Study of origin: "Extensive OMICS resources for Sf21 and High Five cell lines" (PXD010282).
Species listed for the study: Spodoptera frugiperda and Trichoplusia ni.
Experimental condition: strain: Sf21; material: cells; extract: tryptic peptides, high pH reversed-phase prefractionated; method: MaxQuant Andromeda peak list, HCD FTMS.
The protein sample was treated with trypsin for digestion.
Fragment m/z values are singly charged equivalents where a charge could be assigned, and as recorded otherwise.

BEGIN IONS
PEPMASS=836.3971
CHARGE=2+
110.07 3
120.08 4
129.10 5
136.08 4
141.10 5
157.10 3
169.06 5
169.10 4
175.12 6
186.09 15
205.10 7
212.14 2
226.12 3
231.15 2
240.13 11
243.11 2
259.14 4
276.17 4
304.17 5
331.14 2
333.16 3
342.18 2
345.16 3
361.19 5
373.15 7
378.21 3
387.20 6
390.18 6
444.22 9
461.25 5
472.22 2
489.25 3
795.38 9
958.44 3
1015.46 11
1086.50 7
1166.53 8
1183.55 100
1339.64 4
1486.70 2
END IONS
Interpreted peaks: y(1) = 175.12 | y(2) = 276.17 | y(7) = 795.38 | y(8) = 958.44 | y(9) = 1015.46 | y(10) = 1086.50 | y(11) = 1183.55 | y(13) = 1339.64 | y(14) = 1486.70 | b(2) = 186.09 | b(3) = 333.16 | b(4) = 390.18 | b(5) = 489.25 | y(11)-NH3 = 1166.53 | b(2)-NH3 = 169.06 | b(4)-NH3 = 373.15 | b(5)-NH3 = 472.22 | a(5) = 461.25 | int(GV-CO) = 129.10 | int(PA-CO) = 141.10 | int(GV) = 157.10 | int(PA) = 169.10 | int(FG) = 205.10 | int(PAG) = 226.12 | int(NQ) = 243.11 | int(FGV) = 304.17 | immonium F = 120.08 | immonium Y = 136.08
Match: GQFGVPAGYGGNQYTR (confidence 99%)
PTMs: none; Elemental formula: C74H106N22O23; Monoisotopic mass: 1670.7801 Da; Intensity explained: 82%; Backbone bonds with an ion: 10 of 15; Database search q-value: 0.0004